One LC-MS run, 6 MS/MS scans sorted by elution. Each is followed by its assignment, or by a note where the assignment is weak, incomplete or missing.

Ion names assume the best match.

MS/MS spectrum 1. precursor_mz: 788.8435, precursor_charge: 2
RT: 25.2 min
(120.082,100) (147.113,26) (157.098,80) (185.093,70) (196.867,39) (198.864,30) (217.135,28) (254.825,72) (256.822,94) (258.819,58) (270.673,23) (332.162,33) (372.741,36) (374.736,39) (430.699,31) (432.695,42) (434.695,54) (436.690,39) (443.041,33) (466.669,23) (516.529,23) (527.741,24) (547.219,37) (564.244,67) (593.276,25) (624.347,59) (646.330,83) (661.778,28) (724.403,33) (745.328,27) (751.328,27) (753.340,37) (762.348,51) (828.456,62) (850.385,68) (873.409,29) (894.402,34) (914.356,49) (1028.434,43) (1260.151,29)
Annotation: 147.113 -> y1, 1028.434 -> y9, 185.093 -> b2, 332.162 -> b3, 157.098 -> a2, 120.082 -> F immonium
Interpretation: SPFTDSNNNHDAEK picked at isotope +1 - 45%; else another sequence or form - 55%

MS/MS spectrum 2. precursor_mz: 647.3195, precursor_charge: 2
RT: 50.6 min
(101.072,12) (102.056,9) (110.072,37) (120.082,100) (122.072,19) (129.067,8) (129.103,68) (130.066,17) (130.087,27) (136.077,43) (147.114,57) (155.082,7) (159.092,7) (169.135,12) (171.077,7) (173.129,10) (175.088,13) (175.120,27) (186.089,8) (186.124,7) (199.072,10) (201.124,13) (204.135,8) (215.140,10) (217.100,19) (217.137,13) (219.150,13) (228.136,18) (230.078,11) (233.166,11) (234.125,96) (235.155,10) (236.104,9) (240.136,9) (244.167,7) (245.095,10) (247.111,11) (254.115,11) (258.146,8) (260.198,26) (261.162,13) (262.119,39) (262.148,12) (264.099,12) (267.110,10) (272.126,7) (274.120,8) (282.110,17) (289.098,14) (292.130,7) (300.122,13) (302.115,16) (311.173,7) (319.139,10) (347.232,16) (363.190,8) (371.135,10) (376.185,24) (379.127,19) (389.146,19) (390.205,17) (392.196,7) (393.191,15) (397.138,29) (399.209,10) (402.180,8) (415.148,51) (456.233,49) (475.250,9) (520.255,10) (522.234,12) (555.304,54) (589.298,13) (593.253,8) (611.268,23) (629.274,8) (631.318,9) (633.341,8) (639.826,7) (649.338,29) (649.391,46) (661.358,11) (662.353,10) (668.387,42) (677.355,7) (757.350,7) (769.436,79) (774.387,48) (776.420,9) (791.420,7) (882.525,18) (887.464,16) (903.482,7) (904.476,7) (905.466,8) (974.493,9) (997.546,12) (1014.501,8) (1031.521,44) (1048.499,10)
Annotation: 147.114 -> y1, 376.185 -> y3, 475.250 -> y4, 589.298 -> y5, 774.387 -> y7, 887.464 -> y8, 974.493 -> y9, 1031.521 -> y10, 262.119 -> b2, 319.139 -> b3, 129.103 -> y1-18, 130.087 -> y1-17, 757.350 -> y7-17, 1014.501 -> y10-17, 245.095 -> b2-17, 302.115 -> b3-17, 389.146 -> b4-17, 234.125 -> a2, 240.136 -> int GSL-18, 258.146 -> int GSL, 274.120 -> int FGS-18, 292.130 -> int FGS, 101.072 -> Q immonium, 120.082 -> F immonium
Interpretation: NFGSLGQNVNDK picked at isotope +1 - 99%
Monoisotopic mass: 1291.6157 Da; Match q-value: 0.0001

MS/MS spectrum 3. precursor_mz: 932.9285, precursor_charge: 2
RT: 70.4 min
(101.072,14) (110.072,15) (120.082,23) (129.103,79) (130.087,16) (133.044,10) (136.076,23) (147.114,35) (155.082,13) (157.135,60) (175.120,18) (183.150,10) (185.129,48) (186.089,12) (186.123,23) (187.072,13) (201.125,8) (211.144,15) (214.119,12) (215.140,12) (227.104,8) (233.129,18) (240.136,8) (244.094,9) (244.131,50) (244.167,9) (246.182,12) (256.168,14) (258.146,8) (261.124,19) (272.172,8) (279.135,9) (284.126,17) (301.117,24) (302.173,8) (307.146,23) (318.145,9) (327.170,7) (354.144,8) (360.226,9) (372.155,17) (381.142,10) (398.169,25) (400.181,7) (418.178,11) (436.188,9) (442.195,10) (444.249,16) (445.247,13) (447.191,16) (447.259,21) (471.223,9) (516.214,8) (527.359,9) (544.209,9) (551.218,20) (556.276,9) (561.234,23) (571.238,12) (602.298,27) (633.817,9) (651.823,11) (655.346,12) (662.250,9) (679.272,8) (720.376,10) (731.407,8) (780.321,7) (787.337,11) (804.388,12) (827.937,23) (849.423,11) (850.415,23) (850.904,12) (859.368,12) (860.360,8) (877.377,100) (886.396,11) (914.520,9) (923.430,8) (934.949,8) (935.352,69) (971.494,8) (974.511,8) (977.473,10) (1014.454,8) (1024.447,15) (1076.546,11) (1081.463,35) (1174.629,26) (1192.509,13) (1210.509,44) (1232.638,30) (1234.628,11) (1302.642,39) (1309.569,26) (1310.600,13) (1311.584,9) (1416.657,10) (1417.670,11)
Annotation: 147.114 -> y1, 307.146 -> y2, 436.188 -> y3, 551.218 -> y4, 679.272 -> y5, 780.321 -> y6, 877.377 -> y7, 1024.447 -> y8, 1081.463 -> y9, 1210.509 -> y10, 1309.569 -> y11, 185.129 -> b2, 256.168 -> b3, 556.276 -> b6, 655.346 -> b7, 129.103 -> y1-18, 130.087 -> y1-17, 418.178 -> y3-18, 662.250 -> y5-17, 859.368 -> y7-18, 860.360 -> y7-17, 1192.509 -> y10-18, 157.135 -> a2, 244.094 -> int AN(deam)G, 301.117 -> int N(deam)GQ, 327.170 -> int PTQ, 372.155 -> int AN(deam)GQ, 442.195 -> int PTQD, 571.238 -> int PTQDE, 101.072 -> Q immonium, 120.082 -> F immonium, 133.044 -> C(cam) immonium
Interpretation: AIAN(deam)GQVEGFPTQDEC(cam)K - 95%
Monoisotopic mass: 1863.8309 Da; Mass error: +6.2 ppm

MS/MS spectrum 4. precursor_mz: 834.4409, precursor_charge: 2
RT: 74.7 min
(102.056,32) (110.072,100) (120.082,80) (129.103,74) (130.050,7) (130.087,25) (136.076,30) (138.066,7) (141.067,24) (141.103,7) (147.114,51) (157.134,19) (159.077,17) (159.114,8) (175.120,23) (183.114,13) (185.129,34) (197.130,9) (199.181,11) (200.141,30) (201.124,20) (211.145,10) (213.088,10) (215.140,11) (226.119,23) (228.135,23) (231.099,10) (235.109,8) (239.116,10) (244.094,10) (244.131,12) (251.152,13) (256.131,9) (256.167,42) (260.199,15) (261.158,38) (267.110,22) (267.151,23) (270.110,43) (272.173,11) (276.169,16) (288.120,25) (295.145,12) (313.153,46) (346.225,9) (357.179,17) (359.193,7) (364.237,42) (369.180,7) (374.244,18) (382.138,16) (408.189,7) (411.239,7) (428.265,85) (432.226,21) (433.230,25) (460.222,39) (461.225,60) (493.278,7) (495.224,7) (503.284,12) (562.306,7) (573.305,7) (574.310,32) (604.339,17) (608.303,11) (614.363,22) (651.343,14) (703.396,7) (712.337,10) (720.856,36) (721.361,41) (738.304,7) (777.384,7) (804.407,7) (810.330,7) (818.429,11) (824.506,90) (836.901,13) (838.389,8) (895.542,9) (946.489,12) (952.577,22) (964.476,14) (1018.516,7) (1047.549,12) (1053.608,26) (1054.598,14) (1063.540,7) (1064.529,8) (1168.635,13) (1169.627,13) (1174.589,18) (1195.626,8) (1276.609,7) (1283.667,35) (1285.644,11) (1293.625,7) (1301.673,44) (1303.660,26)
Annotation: 147.114 -> y1, 261.158 -> y2, 374.244 -> y3, 503.284 -> y4, 604.339 -> y5, 703.396 -> y6, 946.489 -> y8, 1174.589 -> y10, 1303.660 -> y11, 720.856 -> y12^2, 777.384 -> y13^2, 364.237 -> b3, 493.278 -> b4, 608.303 -> b5, 964.476 -> b8, 1063.540 -> b9, 1293.625 -> b11, 129.103 -> y1-18, 130.087 -> y1-17, 244.131 -> y2-17, 1285.644 -> y11-18, 712.337 -> y12-17^2, 346.225 -> b3-18, 1276.609 -> b11-17, 199.181 -> a2, 357.179 -> int LNE, 382.138 -> int HED, 495.224 -> int LHED, 102.056 -> E immonium, 110.072 -> H immonium, 721.361 -> y12^2 M+1
Interpretation: LLHEDLNEVTELNK picked at isotope +1 - 99%
Monoisotopic mass: 1665.8574 Da; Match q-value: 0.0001

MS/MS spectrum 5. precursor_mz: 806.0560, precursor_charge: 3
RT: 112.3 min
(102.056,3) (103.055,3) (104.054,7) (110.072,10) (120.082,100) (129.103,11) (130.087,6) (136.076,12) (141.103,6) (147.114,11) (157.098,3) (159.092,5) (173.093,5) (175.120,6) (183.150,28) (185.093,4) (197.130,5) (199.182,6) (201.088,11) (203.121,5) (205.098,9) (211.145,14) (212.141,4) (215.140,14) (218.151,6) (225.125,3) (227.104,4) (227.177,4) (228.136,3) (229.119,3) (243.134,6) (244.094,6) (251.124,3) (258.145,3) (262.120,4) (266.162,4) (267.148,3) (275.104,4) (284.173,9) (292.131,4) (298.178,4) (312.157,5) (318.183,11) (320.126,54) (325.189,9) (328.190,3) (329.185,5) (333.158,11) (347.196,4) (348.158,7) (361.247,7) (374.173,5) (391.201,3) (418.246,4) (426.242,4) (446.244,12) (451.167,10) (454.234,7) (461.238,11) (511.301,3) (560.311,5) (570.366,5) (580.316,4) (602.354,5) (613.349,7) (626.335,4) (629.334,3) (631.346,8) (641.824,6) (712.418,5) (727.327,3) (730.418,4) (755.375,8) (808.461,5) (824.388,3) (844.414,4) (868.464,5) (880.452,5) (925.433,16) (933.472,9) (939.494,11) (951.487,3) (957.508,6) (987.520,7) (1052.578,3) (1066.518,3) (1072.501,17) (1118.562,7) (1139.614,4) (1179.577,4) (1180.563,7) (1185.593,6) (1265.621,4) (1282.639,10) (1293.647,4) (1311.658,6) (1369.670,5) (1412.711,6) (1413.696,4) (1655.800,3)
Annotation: 147.114 -> y1, 284.173 -> y2, 511.301 -> y4, 626.335 -> y5, 755.375 -> y6, 868.464 -> y7, 939.494 -> y8, 1052.578 -> y9, 1139.614 -> y10, 1311.658 -> y12, 1412.711 -> y13, 1655.800 -> y15, 933.472 -> y17^2, 320.126 -> b3, 451.167 -> b4, 129.103 -> y1-18, 130.087 -> y1-17, 266.162 -> y2-18, 267.148 -> y2-17, 1293.647 -> y12-18, 292.131 -> a3, 325.189 -> int PIN, 454.234 -> int PINE, 102.056 -> E immonium, 104.054 -> M immonium, 110.072 -> H immonium, 120.082 -> F immonium
Interpretation: DGFMVPINETGDSIAIEDQVHK picked at isotope +1 - 98%
Monoisotopic mass: 2414.1424 Da; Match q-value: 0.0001

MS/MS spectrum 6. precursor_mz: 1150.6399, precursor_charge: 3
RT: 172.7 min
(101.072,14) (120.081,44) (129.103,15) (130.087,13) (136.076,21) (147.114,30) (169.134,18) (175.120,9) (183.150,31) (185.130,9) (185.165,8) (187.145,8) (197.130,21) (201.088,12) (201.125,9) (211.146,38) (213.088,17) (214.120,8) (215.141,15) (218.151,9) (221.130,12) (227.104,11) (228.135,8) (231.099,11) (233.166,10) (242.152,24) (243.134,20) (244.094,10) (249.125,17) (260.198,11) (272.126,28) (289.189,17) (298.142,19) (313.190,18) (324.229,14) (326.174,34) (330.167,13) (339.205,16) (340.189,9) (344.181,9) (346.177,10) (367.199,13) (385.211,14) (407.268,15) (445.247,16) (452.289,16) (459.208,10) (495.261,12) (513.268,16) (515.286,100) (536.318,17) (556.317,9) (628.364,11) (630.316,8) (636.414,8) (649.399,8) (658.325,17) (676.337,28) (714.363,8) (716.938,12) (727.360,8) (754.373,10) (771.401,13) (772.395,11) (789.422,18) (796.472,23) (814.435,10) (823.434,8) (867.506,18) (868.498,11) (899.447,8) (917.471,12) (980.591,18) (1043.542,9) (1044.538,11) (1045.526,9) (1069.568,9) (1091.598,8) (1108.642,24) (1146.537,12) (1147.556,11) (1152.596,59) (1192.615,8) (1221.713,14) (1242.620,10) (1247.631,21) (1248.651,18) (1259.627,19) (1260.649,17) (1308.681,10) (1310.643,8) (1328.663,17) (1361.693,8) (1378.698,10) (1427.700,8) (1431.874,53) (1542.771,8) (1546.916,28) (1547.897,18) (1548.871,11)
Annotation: 147.114 -> y1, 260.198 -> y2, 407.268 -> y3, 536.318 -> y4, 649.399 -> y5, 796.472 -> y6, 867.506 -> y7, 980.591 -> y8, 1108.642 -> y9, 1221.713 -> y10, 1431.874 -> y12, 1546.916 -> y13, 201.088 -> b2, 272.126 -> b3, 385.211 -> b4, 513.268 -> b5, 676.337 -> b6, 789.422 -> b7, 917.471 -> b8, 1146.537 -> b10, 1259.627 -> b11, 129.103 -> y1-18, 130.087 -> y1-17, 367.199 -> b4-18, 495.261 -> b5-18, 658.325 -> b6-18, 771.401 -> b7-18, 772.395 -> b7-17, 1242.620 -> b11-17, 1328.663 -> b12-18, 1427.700 -> b13-18, 313.190 -> int ALQ, 324.229 -> int PLI, 326.174 -> int LDP, 330.167 -> int TLD, 344.181 -> int IET, 452.289 -> int PLIQ, 636.414 -> int PLIQLA, 101.072 -> Q immonium, 120.081 -> F immonium, 136.076 -> Y immonium
Interpretation: EAALQYIQDNISVIETLDPLIQLAFIEFIK picked at isotope +2 - 99%
Monoisotopic mass: 3446.8589 Da; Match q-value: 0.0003

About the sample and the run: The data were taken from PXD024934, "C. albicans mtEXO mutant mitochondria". Sample source (organism): Candida albicans. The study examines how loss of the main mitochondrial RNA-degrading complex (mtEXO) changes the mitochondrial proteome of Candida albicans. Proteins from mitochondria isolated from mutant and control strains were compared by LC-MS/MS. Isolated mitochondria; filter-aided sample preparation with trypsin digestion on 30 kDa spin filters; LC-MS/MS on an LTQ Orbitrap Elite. Sample conditions: material: isolated mitochondria; extract: FASP trypsin digest. The digest was prepared with trypsin. Instrument and fragmentation method: LTQ Orbitrap Elite, HCD.